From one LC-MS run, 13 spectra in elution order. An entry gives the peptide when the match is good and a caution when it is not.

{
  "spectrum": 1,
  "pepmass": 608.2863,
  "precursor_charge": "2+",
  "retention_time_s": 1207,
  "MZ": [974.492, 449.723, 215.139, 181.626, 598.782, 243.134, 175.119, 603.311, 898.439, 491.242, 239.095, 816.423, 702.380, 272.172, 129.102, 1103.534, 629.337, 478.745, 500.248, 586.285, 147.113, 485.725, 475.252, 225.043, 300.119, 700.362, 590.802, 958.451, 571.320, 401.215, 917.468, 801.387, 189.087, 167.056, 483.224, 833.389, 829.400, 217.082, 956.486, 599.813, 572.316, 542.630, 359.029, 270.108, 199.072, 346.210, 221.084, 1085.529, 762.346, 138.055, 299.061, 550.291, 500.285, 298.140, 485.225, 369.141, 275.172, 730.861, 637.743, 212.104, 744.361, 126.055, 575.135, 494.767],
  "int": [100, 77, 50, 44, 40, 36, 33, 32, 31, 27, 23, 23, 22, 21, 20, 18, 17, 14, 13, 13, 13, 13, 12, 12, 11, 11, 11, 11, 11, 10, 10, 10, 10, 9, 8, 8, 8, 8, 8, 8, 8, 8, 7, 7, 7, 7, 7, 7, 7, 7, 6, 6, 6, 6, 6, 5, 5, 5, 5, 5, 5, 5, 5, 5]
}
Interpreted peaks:
y1 +R 175.119
y5 572.316
y6 +G 629.337
y7 +D 744.361
y8 +G 801.387
y9 +P 898.439
y9²⁺ 449.723
y10²⁺ +T 500.248
b2 +ES 217.082
y10-H2O²⁺ 491.242
b2-H2O 199.072
b3-H2O 300.119
a2 189.087
PGD internal 270.108
Candidates, best first:
  ESTPGDGPSVNR (0.99)
Calculated mass: 1214.5527 Da; Residues the ladder does not order: E1-S2, P8-N11
Likely co-fragmented peptide: QQEEEAVEPR, charge 2, m/z 607.79; its peaks: y2 272.172, y3 401.215, y4 500.285, y5 571.320, y6 700.362, y8 958.451

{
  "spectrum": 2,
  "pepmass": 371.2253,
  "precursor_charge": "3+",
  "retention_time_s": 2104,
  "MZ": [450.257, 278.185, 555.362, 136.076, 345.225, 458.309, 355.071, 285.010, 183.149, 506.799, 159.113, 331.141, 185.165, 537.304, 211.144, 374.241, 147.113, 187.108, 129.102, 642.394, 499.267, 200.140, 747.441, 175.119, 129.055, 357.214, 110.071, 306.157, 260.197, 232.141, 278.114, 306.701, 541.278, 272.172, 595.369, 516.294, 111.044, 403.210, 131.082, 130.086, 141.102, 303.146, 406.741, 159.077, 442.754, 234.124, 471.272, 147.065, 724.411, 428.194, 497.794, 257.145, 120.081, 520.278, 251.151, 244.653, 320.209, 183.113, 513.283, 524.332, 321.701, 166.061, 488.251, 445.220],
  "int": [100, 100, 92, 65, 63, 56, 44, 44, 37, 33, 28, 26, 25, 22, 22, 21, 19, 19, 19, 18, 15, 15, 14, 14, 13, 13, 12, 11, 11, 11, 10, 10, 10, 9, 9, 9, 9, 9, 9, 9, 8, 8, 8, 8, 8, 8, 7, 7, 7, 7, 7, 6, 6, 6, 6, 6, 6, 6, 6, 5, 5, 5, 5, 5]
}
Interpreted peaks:
y1 +R 175.119
y2 +P 272.172
y5²⁺ +ALR 306.701
y7²⁺ +AE 406.741
y8²⁺ +S 450.257
y9²⁺ +L 506.799
y4-NH3 524.332
y5-NH3 595.369
y6-NH3 724.411
y9-H2O²⁺ 497.794
a2 185.165
Candidates, best first:
  VLSAEALRPR (0.99)
Calculated mass: 1110.6509 Da; Residues the ladder does not order: A4-E5, A6-R8

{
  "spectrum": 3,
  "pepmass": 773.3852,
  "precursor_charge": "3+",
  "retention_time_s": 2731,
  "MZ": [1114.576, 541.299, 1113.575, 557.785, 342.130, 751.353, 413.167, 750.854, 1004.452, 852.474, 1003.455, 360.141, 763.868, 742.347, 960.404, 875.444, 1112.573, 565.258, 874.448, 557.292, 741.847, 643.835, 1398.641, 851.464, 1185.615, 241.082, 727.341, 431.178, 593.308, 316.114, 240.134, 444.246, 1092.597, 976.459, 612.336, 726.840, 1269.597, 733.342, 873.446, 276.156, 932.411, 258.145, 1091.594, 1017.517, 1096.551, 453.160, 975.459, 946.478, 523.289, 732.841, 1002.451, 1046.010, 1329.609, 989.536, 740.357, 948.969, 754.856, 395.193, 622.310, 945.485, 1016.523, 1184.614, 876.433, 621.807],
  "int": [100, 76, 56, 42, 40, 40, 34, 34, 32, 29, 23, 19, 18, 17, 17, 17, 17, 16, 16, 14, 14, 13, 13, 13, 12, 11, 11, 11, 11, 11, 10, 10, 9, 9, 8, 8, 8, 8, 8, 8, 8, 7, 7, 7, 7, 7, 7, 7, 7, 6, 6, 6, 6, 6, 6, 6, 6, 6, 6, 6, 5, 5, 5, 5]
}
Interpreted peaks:
y7 852.474
y8 +H 989.536
y17²⁺ 948.969
y19²⁺ +GH 1046.010
y20³⁺ +Q 740.357
b13 1329.609
Candidates, best first:
  VQGHDYESGGSVIHPLNLHMK (0.60)

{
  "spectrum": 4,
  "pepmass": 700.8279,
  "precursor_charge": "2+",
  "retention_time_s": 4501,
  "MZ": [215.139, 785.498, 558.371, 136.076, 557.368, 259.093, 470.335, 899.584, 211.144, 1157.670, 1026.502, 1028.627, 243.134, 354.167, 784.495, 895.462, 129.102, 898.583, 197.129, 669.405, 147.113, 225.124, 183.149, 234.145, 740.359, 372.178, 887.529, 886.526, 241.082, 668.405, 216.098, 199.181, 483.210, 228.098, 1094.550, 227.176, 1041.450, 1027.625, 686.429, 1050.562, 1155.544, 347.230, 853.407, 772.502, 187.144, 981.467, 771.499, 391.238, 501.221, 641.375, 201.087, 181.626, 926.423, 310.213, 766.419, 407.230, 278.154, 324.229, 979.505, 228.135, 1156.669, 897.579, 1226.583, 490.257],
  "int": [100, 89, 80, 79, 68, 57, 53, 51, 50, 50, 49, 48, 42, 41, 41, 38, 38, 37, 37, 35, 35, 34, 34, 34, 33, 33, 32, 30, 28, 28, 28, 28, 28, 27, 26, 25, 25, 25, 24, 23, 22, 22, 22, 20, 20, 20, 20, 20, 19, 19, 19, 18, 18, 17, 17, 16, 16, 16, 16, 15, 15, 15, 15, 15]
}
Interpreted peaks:
y1 +K 147.113
y2 +M 278.154
y3 +L 391.238
y6 +EFV 766.419
y7 +E 895.462
y8 +M 1026.502
y9 +E 1155.544
y10 +A 1226.583
y1-H2O 129.102
b3-H2O 228.098
Candidates, best first:
  SSAEMEEFVLMK (0.90)
Calculated mass: 1399.6363 Da; Organism: Cricetulus griseus; Residues the ladder does not order: E7-V9

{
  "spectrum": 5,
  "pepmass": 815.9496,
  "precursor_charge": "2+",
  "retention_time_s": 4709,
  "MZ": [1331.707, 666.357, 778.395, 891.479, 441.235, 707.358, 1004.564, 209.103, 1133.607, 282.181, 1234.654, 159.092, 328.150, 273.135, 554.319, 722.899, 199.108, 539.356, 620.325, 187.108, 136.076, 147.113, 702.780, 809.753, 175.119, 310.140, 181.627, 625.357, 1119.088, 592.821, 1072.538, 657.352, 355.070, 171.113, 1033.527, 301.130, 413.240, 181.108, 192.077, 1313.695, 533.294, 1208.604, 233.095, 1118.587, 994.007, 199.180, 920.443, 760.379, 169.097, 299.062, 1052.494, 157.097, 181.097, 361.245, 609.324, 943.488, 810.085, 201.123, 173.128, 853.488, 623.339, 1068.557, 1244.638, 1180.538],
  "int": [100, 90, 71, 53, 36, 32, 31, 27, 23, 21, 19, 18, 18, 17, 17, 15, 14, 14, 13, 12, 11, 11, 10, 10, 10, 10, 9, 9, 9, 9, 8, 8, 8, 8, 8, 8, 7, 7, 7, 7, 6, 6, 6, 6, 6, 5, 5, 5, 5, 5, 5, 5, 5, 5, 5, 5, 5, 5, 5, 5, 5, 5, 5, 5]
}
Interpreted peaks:
y1 +K 147.113
y3 +TI 361.245
y5 +GD 533.294
y6 +S 620.325
y7 +S 707.358
y8 +A 778.395
y9 +I 891.479
y10 +L 1004.564
y11 +E 1133.607
y12 +T 1234.654
y13 +P 1331.707
y13²⁺ 666.357
y14²⁺ +I 722.899
b2 +VS 187.108
y8-H2O 760.379
y13-H2O 1313.695
y13-H2O²⁺ 657.352
b2-H2O 169.097
b3-H2O 282.181
b6-H2O 609.324
PT-CO internal 171.113
SI-CO internal 173.128
PT-H2O internal 181.097
PT internal 199.108
SI internal 201.123
PTE-H2O internal 310.140
PTE internal 328.150
IPTE internal 441.235
PTELI internal 554.319
PTELIA internal 625.357
Candidates, best first:
  VSIPTELIASSGDTIK (0.99)
Calculated mass: 1629.8825 Da; Residues the ladder does not order: V1-S2, G12-D13, T14-I15

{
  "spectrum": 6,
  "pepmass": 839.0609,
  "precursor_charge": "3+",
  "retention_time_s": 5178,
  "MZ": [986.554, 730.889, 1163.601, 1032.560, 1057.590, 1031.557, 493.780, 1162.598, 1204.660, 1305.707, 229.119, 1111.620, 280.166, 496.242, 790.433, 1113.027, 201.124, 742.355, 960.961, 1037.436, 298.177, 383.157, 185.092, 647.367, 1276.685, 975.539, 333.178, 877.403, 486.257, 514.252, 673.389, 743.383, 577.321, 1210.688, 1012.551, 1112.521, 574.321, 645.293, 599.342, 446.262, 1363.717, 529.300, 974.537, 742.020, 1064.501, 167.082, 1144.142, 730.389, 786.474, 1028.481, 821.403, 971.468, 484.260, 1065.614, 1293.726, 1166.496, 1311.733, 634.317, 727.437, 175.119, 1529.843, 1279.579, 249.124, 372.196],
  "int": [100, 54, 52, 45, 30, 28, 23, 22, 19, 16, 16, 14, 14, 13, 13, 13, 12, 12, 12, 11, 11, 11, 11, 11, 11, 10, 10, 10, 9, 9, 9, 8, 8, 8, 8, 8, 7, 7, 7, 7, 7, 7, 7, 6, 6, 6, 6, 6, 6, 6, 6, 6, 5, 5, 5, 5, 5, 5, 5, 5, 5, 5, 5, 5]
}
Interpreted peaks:
y1 +R 175.119
y6 743.383
y6²⁺ 372.196
y16²⁺ 1028.481
y18²⁺ +PA 1112.521
y18³⁺ 742.020
y18³⁺ 13C 742.355
y18²⁺ 13C 1113.027
Candidates, best first:
  FGSPADNWWRPEPTMPPTSWR (0.60)
Likely co-fragmented peptide: VETGVLKPGMVVTFAPVNVTTEVK, charge 3, m/z 839.14; its peaks: b2 229.119, b5 486.257, y5 577.321, b6 599.342, b7 727.437, y7 790.433, y9 986.554, b10 1012.551, y10 1057.590, b11 1111.620, y11 1204.660, b12 1210.688, y12 1305.707, b13 1311.733, b15 1529.843

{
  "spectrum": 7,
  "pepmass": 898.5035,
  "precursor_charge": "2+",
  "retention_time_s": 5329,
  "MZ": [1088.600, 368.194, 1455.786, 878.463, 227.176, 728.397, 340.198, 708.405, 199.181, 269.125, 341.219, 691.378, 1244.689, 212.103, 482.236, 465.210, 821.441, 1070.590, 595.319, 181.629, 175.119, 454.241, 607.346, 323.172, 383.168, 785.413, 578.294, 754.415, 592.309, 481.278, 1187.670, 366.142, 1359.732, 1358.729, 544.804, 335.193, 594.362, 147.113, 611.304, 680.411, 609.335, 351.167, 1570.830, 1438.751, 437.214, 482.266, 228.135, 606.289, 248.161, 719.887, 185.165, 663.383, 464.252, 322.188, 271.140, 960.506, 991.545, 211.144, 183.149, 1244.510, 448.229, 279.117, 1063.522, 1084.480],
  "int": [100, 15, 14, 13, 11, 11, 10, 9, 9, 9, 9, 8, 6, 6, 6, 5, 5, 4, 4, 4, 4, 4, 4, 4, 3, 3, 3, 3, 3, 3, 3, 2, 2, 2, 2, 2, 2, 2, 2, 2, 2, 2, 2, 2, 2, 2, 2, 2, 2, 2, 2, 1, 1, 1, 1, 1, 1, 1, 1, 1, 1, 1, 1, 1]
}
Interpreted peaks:
y1 +K 147.113
y2 +T 248.161
y3 +S 335.193
y4 +F 482.266
y5 +E 611.304
y7 +PL 821.441
y8 +G 878.463
y9 +L 991.545
y10 +P 1088.600
y10²⁺ 544.804
y11 +V 1187.670
y12 +G 1244.689
y13 +N 1358.729
y14 +P 1455.786
y14²⁺ 728.397
y15²⁺ +N 785.413
b2 +IL 227.176
b3 +N 341.219
b6 +PNG 609.335
b7 +V 708.405
y4-H2O 464.252
y10-H2O 1070.590
y14-NH3 1438.751
y14-NH3²⁺ 719.887
b6-NH3 592.309
b7-NH3 691.378
a2 199.181
a7 680.411
PL-CO internal 183.149
PL internal 211.144
NP internal 212.103
LN internal 228.135
PNG internal 269.125
NGV internal 271.140
PNGV internal 368.194
NPNG internal 383.168
PLGPLE internal 607.346
y13 13C 1359.732
Candidates, best first:
  ILNPNGVPLGPLEFSTK (0.99)
Calculated mass: 1794.9880 Da; Residues the ladder does not order: P11-L12

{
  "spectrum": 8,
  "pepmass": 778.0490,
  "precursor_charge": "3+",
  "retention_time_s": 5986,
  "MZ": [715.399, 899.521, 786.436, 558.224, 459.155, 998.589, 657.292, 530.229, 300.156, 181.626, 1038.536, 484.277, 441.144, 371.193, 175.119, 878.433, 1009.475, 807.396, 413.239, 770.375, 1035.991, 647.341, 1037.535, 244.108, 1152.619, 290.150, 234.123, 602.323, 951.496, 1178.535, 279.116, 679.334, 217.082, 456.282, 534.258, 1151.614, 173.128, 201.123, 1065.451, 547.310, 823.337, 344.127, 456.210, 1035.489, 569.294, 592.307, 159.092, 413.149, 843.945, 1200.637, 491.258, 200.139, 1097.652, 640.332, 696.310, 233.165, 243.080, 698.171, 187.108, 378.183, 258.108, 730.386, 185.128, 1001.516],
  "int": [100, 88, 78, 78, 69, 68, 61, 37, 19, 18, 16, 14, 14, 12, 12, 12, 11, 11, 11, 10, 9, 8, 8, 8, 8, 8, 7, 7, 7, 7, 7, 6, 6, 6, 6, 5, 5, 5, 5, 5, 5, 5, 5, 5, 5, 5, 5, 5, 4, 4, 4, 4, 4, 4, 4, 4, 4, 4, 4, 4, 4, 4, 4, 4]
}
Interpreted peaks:
y1 +R 175.119
y4 +STQ 491.258
y5 +T 592.307
y6 +S 679.334
y7 +Q 807.396
y8 +A 878.433
y9 +M 1009.475
y16²⁺ 843.945
b2 +GW 244.108
imm(W) 159.092
Candidates, best first:
  GWETDGPPAVLSIMAQSTSTQR (0.90)
Calculated mass: 2331.1165 Da; Organism: Cricetulus griseus; Residues the ladder does not order: G1-W2, E3-G6, P7-I13, S19-Q21

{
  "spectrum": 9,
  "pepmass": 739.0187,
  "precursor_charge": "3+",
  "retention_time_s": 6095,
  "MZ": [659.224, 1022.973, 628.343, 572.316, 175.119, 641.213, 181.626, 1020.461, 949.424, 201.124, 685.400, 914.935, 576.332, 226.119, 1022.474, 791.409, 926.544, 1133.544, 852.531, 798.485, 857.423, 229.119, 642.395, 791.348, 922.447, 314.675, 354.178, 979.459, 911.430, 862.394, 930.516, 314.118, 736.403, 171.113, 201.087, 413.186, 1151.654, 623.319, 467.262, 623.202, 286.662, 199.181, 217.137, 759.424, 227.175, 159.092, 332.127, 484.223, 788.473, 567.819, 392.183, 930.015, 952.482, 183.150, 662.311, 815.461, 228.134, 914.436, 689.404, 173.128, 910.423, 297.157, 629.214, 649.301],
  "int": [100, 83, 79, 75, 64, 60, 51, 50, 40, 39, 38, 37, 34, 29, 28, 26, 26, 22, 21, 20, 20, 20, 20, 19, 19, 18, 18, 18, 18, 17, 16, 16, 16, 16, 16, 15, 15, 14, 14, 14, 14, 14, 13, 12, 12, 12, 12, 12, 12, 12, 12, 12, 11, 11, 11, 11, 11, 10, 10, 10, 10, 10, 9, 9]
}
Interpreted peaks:
y1 +R 175.119
y5 662.311
y6 +E 791.348
y7 +A 862.394
y8 +S 949.424
y9 +A 1020.461
y10 +I 1133.544
b2 +EA 201.087
b3 +M 332.127
b6 +VAF 649.301
b3-H2O 314.118
b4-H2O 413.186
b5-H2O 484.223
Candidates, best first:
  EAMVAFFNTAIASAEEEQTR (0.99)
Calculated mass: 2214.0263 Da; Residues the ladder does not order: E1-A2, V4-F6, F7-A10, E16-T19

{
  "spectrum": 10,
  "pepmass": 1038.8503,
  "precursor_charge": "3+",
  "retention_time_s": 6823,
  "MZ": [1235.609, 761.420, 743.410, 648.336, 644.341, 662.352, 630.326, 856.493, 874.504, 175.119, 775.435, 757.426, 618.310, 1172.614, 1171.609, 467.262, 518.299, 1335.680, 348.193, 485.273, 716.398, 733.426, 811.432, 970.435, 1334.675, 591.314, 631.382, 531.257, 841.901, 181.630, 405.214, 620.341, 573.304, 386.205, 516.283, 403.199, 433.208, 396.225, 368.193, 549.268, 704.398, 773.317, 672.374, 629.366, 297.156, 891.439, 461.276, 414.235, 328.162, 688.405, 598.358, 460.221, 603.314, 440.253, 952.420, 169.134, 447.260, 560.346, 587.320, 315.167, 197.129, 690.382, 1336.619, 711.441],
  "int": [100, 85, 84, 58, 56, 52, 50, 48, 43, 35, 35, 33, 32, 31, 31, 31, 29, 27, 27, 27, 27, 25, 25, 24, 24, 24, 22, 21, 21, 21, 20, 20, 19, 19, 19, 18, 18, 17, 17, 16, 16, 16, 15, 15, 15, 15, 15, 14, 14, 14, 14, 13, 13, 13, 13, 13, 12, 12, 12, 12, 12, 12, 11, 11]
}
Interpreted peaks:
y10 1235.609
y10²⁺ 618.310
y11 +V 1334.675
b4 433.208
b6 +LG 603.314
b9 +M(ox)GY 970.435
y3-NH3 386.205
y10-CH4SO 1171.609
b9-H2O 952.420
b13-H2O 1336.619
a4 405.214
y10-CH4SO 13C 1172.614
y11 13C 1335.680
Candidates, best first:
  FDGILGM(ox)GYPSISVNNVVPVFDNLM(ox)QQK (0.60)

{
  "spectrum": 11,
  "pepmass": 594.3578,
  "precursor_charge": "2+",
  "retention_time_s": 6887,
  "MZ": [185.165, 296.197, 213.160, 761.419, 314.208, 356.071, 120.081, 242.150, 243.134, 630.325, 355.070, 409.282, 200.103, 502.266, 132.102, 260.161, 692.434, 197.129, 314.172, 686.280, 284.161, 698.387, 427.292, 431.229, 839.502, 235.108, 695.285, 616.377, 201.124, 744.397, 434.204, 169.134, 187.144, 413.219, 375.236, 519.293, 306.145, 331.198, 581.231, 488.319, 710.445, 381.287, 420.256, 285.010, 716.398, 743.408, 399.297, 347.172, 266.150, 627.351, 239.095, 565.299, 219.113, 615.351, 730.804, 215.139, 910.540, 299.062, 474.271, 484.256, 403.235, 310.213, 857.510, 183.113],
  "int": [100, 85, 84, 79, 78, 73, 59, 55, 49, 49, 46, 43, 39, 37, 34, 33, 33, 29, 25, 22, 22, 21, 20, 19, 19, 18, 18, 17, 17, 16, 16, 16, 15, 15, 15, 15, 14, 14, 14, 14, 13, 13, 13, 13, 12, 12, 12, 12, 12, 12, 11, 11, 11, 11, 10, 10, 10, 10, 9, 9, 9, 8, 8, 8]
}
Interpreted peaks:
y5 761.419
b2 +TL 215.139
b3 +V 314.208
b4 +L 427.292
y5-NH3 744.397
b2-H2O 197.129
b3-H2O 296.197
b4-H2O 409.282
a2 187.144
a4 399.297
imm(F) 120.081
Candidates, best first:
  TLVLRFPWR (0.80)

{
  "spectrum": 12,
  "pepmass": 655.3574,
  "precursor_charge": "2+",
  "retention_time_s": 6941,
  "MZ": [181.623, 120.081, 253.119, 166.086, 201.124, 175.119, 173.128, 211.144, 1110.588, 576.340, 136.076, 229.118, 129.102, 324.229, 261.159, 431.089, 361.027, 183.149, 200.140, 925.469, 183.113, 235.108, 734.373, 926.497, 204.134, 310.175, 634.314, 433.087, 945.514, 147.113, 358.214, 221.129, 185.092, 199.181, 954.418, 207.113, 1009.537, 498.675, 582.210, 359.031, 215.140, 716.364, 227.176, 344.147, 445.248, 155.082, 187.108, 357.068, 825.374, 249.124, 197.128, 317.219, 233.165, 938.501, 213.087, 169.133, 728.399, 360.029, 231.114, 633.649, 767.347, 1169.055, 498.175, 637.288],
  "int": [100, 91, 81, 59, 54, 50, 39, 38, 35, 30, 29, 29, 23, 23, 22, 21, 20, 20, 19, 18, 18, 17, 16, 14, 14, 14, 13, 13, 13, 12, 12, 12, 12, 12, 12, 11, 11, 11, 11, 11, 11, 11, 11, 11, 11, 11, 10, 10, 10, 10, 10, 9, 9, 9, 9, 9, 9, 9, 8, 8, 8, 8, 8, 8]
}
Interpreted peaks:
y1 +K 147.113
y2 +G 204.134
y3 +L 317.219
y9 1009.537
y10 +T 1110.588
b2 +AK 200.140
b4 +TG 358.214
y1-H2O 129.102
y2-NH3 187.108
b2-NH3 183.113
imm(Y) 136.076
Candidates, best first:
  AKTGMAYRNLGK (0.90)
Calculated mass: 1308.6972 Da; Organism: Cricetulus griseus; Residues the ladder does not order: A1-K2, M5-N9

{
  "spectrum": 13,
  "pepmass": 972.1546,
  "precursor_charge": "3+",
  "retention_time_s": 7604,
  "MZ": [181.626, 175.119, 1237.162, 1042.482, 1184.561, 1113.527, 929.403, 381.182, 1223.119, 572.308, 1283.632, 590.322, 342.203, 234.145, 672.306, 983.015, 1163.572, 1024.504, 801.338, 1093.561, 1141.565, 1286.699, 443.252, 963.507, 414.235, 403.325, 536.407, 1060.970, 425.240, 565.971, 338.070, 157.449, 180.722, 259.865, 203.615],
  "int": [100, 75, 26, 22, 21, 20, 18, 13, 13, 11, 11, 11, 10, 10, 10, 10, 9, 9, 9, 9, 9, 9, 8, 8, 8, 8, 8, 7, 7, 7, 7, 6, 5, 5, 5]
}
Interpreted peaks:
y3 +SM(ox)K 381.182
y5 +YQ 672.306
y6 +E 801.338
y7 +Q 929.403
y8 +I 1042.482
y9 +A 1113.527
y10 +A 1184.561
y11 +V 1283.632
b3 +ELV 342.203
b4 +T 443.252
b5 +F 590.322
b4-H2O 425.240
b5-H2O 572.308
Candidates, best first:
  ELVTFPDLQSLSDSVVAAIQEYQSM(ox)K (0.90)
Calculated mass: 2913.4318 Da; Organism: Cricetulus griseus; Residues the ladder does not order: E1-V3, P6-V15, Y22-Q23, S24-K26

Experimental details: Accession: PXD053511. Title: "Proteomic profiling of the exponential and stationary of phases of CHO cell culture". The sample was prepared from Cricetulus griseus. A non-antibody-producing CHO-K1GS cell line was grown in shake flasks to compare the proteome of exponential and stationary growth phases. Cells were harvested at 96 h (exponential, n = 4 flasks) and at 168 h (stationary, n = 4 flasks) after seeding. Recorded for this sample: strain: CHO-K1GS (non-antibody producing); material: cell pellet; medium: CD FortiCHO with 4 mM L-glutamine; treatment: cycloheximide before harvest; dose: 100 µg/ml for 5 min; time: 96 h (exponential phase). Proteolysis was carried out with trypsin. These are HCD spectra acquired on Orbitrap Eclipse.